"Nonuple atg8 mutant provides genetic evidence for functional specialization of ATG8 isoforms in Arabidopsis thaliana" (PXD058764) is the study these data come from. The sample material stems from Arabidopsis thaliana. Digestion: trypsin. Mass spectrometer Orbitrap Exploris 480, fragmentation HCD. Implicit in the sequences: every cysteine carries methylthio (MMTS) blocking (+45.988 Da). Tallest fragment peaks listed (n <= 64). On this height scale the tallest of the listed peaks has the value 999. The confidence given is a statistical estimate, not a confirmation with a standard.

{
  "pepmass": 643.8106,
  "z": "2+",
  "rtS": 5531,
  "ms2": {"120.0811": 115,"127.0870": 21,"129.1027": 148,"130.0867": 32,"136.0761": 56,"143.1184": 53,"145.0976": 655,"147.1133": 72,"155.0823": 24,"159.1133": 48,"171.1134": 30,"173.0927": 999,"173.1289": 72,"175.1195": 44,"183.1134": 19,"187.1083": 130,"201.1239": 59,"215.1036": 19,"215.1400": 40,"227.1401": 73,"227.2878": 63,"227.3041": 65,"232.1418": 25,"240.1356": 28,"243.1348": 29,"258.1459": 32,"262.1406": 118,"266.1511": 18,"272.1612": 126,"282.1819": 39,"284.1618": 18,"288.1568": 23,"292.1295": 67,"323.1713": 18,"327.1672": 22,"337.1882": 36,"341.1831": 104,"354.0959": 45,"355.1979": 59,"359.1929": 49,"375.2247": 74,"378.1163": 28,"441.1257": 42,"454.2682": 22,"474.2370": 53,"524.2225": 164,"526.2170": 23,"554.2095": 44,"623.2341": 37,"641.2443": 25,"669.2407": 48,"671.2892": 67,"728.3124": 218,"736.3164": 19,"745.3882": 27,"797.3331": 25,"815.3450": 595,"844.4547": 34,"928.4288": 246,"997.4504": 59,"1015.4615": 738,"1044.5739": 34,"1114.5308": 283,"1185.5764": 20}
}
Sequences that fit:
- TAVSLSGFCLDK (prob. 0.99)
Modified residues: only the fixed ones | Molecular formula: C55H91N13O18S2 | Calculated mass: 1285.6046 Da | Mass error: +1.6 ppm | Intensity explained: 85% | Bonds covered: 11 of 11 | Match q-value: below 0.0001
What each peak is:
- 147.1133: y1
- 262.1406: y2
- 375.2247: y3
- 524.2225: y4
- 671.2892: y5
- 728.3124: y6
- 815.3450: y7
- 928.4288: y8
- 1015.4615: y9
- 1114.5308: y10
- 1185.5764: y11
- 173.0927: b2
- 272.1612: b3
- 359.1929: b4
- 129.1027: y1-H2O
- 130.0867: y1-NH3
- 797.3331: y7-H2O
- 997.4504: y9-H2O
- 155.0823: b2-H2O
- 341.1831: b4-H2O
- 454.2682: b5-H2O
- 745.3882: b8-H2O
- 145.0976: a2
- 143.1184: AV-CO internal
- 159.1133: VS-CO internal
- 171.1134: AV internal
- 173.1289: SL-CO internal
- 183.1134: SL-H2O internal
- 187.1083: VS internal
- 201.1239: SL internal
- 240.1356: AVS-H2O internal
- 258.1459: AVS internal
- 288.1568: SLS internal
- 292.1295: SGF internal
- 354.0959: GFC internal
- 378.1163: CLD internal
- 441.1257: SGFC internal
- 120.0811: immonium F